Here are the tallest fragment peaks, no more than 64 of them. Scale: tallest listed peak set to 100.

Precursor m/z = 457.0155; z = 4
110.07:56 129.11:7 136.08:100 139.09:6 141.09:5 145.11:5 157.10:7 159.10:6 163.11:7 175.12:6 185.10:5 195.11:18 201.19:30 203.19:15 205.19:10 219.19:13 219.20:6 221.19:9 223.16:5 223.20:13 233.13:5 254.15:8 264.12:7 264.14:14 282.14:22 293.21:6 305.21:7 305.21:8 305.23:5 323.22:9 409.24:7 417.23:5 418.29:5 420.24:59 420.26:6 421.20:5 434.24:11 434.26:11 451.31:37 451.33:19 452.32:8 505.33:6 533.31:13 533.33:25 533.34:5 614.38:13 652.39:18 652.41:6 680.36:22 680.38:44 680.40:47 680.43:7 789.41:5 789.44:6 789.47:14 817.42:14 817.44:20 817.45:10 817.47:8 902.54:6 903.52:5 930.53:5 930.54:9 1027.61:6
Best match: [iTRAQ8plex]-DLFHIPPSYK[iTRAQ8plex] (0.99)
Elemental formula: C73[13C]14H133N19[15N]2O21
Theoretical neutral mass: 1824.0395 Da
Error: -3.6 ppm
Share of listed intensity explained: 43%
Bond coverage: 7 of 9
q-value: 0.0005
Protein's organism: Felis catus
Precursor neutral mass: 1824.033 Da
Residues whose order the peaks leave open: P6-S8
Fragment assignments: y1 = 451.33, y2 = 614.38, b1 = 420.24, b2 = 533.33, b3 = 680.38, b4 = 817.45, b5 = 930.54, a2 = 505.33, a3 = 652.39, int. PPS = 282.14, immonium H = 110.07, immonium Y = 136.08, whole tag = 305.21

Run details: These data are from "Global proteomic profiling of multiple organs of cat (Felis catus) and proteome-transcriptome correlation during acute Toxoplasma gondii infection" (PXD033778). Species sampled: Felis catus. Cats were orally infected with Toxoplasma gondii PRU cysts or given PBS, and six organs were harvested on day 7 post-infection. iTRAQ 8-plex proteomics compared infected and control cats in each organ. Cleaved with trypsin. For these measurements the instrument was TripleTOF 5600.